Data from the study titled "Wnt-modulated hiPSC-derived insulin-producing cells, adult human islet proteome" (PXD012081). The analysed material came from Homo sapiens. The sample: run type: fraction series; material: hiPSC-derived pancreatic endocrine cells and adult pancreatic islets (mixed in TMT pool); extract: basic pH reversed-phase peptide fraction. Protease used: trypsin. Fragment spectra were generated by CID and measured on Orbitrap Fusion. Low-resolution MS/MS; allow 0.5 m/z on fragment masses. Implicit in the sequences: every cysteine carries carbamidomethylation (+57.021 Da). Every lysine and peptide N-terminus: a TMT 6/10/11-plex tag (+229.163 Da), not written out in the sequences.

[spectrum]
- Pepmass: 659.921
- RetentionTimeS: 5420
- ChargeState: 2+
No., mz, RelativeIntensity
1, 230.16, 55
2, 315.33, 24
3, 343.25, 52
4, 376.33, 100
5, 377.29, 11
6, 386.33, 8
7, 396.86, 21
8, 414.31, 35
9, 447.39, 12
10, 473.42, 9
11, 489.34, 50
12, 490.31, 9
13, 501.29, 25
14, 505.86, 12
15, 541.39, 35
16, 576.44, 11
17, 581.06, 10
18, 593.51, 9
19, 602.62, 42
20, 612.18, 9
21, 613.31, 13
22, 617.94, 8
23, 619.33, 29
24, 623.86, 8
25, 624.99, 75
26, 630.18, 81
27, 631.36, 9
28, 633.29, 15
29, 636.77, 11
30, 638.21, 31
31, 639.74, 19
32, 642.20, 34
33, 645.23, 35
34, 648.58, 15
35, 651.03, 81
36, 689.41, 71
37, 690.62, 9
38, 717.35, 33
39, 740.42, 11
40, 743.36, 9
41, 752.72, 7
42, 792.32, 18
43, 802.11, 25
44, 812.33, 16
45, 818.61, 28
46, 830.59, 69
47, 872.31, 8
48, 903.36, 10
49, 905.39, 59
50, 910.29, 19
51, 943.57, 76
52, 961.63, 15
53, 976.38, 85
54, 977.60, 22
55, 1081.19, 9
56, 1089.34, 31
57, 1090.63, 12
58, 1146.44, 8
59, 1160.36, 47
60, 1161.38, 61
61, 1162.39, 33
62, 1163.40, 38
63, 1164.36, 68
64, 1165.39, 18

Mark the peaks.
376.33  y1 +K
447.39  y2 +A
576.44  y3 +E
689.41  y4 +L
903.36  y6 +TL
743.36  b5
943.57  b7 +EA
489.34  a3
651.03  parent-H2O^2
377.29  y1+i

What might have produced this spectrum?
SVTLLEAK [firm]

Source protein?
Tyrosine-protein kinase RYK (RYK, P34925), residues 310 to 317.

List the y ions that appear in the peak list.
y1, y2, y3, y4 and y6.

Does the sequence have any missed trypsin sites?
None.